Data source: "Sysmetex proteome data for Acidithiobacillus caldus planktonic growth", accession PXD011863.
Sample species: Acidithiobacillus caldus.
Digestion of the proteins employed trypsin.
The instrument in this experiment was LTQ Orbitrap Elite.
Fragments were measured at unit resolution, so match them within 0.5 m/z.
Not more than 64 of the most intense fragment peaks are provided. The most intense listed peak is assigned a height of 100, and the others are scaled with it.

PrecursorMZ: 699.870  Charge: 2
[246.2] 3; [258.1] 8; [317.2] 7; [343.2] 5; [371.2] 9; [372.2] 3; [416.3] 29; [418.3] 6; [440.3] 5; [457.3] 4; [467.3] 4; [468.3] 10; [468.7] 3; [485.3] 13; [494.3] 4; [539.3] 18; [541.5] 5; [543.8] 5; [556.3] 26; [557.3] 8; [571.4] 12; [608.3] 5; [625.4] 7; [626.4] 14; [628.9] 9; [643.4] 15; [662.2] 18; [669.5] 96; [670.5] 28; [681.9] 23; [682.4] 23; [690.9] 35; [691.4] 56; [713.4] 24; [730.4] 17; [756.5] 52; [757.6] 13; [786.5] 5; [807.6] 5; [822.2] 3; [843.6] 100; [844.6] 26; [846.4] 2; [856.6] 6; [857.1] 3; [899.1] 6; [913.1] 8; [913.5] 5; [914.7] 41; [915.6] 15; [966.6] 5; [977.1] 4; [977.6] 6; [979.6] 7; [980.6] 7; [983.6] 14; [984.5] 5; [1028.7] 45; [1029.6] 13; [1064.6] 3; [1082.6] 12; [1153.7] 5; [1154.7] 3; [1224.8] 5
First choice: AADLNASSPGVVAAR
Conf.: confident, 99%
Not ruled out: none
Formula: C58H99N19O21 | Source protein: DUF1318 domain-containing protein (BAE27_09690, A0A1E7YLM0) | Organism: Acidithiobacillus caldus | Residues the ladder does not order: P9-V11
Peak assignments:
* 843.6 = y9
* 669.5 = y7
* 756.5 = y8
* 1028.7 = y11
* 914.7 = y10
* 690.9 = p-H2O²⁺
* 416.3 = y4
* 670.5 = y7 13C
* 556.3 = b6
* 844.6 = y9 13C
* 713.4 = b8-NH3
* 539.3 = b6-NH3
* 730.4 = b8
* 915.6 = y10 13C
* 643.4 = b7
* 983.6 = b11
* 626.4 = b7-NH3
* 757.6 = y8 13C
* 1029.6 = y11 13C
* 485.3 = b5
* 1082.6 = b12
* 571.4 = y12²⁺
* 468.3 = b5-NH3
* 371.2 = b4
* 628.9 = y13²⁺
* 258.1 = b3
* 557.3 = b6 13C
* 625.4 = b7-H2O
* 317.2 = y3
* 856.6 = a10
* 1153.7 = b13
* 1224.8 = b14
* 984.5 = b11 13C
* 966.6 = b11-NH3
* 343.2 = a4
* 457.3 = a5
* 467.3 = b5-H2O
* 246.2 = y2
* 1154.7 = b13 13C
* 1064.6 = b12-H2O
* 372.2 = b4 13C